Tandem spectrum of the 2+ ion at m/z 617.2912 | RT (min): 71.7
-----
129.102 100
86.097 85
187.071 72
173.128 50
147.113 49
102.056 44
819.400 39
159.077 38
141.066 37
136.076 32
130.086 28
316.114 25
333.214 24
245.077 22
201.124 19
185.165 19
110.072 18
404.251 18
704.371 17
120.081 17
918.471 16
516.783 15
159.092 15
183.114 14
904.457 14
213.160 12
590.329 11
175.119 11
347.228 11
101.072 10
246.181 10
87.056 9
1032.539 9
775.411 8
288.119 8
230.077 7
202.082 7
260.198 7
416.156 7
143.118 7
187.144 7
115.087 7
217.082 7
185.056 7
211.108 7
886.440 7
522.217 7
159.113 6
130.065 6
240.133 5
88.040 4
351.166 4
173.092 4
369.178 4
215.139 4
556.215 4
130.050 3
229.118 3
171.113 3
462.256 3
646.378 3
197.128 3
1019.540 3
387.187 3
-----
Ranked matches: {"ADEVDNWASVK": "99%"}
Modified residues: none
Molecular formula: C53H80N14O20
Matched intensity: 50%
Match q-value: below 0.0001
Neutral mass: 1232.568 Da
Order not shown by the fragments: A1-D2
Assigned peaks:
-----
129.102 100 <y1-H2O>
86.097 85 <none>
187.071 72 <b2>
173.128 50 <none>
147.113 49 <y1>
102.056 44 <E immonium>
819.400 39 <y7>
159.077 38 <a2>
141.066 37 <none>
136.076 32 <none>
130.086 28 <y1-NH3>
316.114 25 <b3>
333.214 24 <y3>
245.077 22 <none>
201.124 19 <none>
185.165 19 <none>
110.072 18 <none>
404.251 18 <y4>
704.371 17 <y6>
120.081 17 <none>
918.471 16 <y8>
516.783 15 <none>
159.092 15 <W immonium>
183.114 14 <none>
904.457 14 <none>
213.160 12 <none>
590.329 11 <y5>
175.119 11 <none>
347.228 11 <none>
101.072 10 <none>
246.181 10 <y2>
87.056 9 <N immonium>
1032.539 9 <none>
775.411 8 <none>
288.119 8 <a3>
230.077 7 <none>
202.082 7 <none>
260.198 7 <none>
416.156 7 <int. DNW>
143.118 7 <none>
187.144 7 <none>
115.087 7 <none>
217.082 7 <none>
185.056 7 <none>
211.108 7 <none>
886.440 7 <none>
522.217 7 <none>
159.113 6 <none>
130.065 6 <none>
240.133 5 <none>
88.040 4 <D immonium>
351.166 4 <none>
173.092 4 <none>
369.178 4 <none>
215.139 4 <none>
556.215 4 <none>
130.050 3 <none>
229.118 3 <none>
171.113 3 <none>
462.256 3 <none>
646.378 3 <none>
197.128 3 <none>
1019.540 3 <none>
387.187 3 <none>
-----

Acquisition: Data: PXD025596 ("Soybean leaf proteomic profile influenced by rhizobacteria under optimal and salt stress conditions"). Taxon: Glycine max. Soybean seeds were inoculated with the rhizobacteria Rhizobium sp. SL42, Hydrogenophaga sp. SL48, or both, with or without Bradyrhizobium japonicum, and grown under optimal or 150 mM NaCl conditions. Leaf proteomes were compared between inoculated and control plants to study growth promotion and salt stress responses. Leaf protein extracted with a plant total protein kit after methanol/acetone washes, tryptic digestion, shotgun LC-MS/MS on Orbitrap, Mascot search against soybean RefSeq. Sample conditions: material: leaf; setting: growth chamber, vermiculite; time: 28 days after planting. The protease used was trypsin. What were the spectra measured on? Q Exactive HF.